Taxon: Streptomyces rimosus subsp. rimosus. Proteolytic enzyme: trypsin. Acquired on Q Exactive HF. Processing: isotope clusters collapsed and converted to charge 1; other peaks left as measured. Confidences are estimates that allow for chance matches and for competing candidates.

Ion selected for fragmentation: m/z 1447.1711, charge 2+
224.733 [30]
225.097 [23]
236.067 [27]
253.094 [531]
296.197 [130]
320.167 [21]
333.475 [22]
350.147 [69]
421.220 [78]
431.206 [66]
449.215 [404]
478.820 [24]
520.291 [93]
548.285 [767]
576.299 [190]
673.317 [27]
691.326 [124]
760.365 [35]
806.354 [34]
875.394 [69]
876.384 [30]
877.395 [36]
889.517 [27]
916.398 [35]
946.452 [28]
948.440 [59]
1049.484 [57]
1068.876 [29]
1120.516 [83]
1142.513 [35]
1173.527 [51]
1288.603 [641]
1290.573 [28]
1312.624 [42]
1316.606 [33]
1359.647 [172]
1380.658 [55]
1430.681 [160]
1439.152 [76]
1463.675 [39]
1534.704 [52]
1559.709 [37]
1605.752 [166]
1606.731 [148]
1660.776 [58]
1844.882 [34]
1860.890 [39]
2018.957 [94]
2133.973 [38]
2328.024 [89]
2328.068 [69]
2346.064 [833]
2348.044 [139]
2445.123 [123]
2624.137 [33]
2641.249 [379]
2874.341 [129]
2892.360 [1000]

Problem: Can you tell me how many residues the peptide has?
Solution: 29 residues.

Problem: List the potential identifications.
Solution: DHPVVPDDASSLTEAAPAATAADDKADDK
Chance of being right: 0.99

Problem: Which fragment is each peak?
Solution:
225.097 → a2
253.094 → b2
296.197 → int. PVV
350.147 → b3
421.220 → a4
431.206 → b4-H2O
449.215 → b4
520.291 → a5
548.285 → b5
576.299 → y5
673.317 → y6-H2O
691.326 → y6
760.365 → b7
806.354 → y7
875.394 → b8
877.395 → y8
948.440 → y9
1049.484 → y10
1120.516 → y11
1173.527 → y24++
1288.603 → y13
1312.624 → y27-NH3++
1316.606 → b27++
1359.647 → y14
1380.658 → y28-H2O++
1430.681 → y15
1463.675 → b14
1534.704 → b15
1559.709 → y16
1605.752 → b16
1660.776 → y17
1844.882 → b19
1860.890 → y19
2018.957 → y21
2133.973 → y22
2328.068 → y24-H2O
2346.064 → y24
2445.123 → y25
2641.249 → y27

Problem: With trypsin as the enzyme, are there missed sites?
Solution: Count: 1. Location: after K25.